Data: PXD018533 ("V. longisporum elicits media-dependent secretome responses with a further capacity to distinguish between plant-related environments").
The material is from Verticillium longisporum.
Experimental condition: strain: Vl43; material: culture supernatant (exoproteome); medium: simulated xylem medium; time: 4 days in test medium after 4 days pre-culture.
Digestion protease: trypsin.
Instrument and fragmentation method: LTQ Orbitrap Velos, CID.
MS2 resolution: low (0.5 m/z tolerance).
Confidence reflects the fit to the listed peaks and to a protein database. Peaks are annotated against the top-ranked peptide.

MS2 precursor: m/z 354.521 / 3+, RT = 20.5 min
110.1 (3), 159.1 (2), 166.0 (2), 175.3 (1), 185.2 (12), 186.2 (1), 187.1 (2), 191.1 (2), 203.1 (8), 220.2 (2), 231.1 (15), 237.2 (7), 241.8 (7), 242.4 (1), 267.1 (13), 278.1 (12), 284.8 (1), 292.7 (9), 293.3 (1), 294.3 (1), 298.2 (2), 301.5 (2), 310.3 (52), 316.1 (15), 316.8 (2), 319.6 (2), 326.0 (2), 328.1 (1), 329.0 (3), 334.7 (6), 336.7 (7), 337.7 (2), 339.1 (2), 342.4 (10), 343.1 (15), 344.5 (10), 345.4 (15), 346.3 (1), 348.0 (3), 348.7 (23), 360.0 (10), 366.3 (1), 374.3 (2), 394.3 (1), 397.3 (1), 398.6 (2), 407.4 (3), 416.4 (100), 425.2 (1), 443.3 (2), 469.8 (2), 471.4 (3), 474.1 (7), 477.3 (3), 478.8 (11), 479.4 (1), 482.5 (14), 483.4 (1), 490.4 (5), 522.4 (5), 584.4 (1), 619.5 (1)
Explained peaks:
110.1 → Imm-H
203.1 → a2
231.1 → b2
241.8 → y4++
278.1 → y7+++
310.3 → y5++
344.5 → b3
345.4 → y3
348.7 → p-H2O+++
416.4 → y7++
474.1 → y8++
482.5 → y4
483.4 → y4 13C
First choice: DDLVHHGLR
Match confidence: 99%
Intensity explained: 59%
Cleavages seen: 6 of 8
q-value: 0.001
Order not shown by the fragments: G7-R9